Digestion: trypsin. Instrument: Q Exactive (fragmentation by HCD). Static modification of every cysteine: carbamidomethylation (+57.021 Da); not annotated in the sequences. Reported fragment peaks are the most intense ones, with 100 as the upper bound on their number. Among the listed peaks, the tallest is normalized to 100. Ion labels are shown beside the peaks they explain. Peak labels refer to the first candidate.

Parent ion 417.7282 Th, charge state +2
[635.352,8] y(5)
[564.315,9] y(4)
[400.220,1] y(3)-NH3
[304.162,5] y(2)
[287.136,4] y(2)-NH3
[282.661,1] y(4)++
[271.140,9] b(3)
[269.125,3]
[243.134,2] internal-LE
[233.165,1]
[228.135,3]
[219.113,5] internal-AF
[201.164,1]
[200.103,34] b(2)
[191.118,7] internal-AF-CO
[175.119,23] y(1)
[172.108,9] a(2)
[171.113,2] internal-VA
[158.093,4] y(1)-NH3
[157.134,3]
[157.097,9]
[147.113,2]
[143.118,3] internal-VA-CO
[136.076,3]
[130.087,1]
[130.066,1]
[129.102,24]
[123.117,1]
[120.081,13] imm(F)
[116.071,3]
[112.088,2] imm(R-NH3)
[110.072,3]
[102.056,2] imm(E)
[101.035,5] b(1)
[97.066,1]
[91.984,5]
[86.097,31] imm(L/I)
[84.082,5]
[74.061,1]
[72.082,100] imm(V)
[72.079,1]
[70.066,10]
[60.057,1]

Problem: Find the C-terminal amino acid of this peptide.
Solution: That is arginine (R).

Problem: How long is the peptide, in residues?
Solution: 7 residues in total.

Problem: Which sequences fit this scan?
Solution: [Carbamyl]-GVAFLER [strong, 85%]

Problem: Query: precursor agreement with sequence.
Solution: The error is +2.7 ppm relative to the theoretical m/z of 417.7271.

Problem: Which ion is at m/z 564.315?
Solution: The identity of the m/z 564.315 peak is y(4): the last 4 residues (FLER), charge 1+.